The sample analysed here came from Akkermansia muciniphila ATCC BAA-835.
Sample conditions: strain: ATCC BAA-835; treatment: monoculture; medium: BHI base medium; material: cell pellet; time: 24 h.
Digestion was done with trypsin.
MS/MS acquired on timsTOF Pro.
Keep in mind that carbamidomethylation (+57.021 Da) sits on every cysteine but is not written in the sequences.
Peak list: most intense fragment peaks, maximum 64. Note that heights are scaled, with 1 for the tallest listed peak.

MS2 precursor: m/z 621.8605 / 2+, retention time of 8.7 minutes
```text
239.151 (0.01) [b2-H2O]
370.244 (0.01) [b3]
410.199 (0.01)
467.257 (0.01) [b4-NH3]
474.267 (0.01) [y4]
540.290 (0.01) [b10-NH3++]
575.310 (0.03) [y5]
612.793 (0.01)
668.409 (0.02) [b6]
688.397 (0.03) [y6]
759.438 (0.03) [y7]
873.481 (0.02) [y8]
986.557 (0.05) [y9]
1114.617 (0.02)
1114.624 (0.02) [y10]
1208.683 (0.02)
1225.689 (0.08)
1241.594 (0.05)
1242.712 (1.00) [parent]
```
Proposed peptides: {"KQLNALTQQAK": 0.99}
Modifications: none
Molecular formula: C53H95N17O17
Calculated monoisotopic mass: 1241.7092 Da
Share of listed intensity explained: 86%
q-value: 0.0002
Species: Akkermansia muciniphila
Measured neutral mass: 1241.706 Da
Peptide ends: one end was not made by the enzyme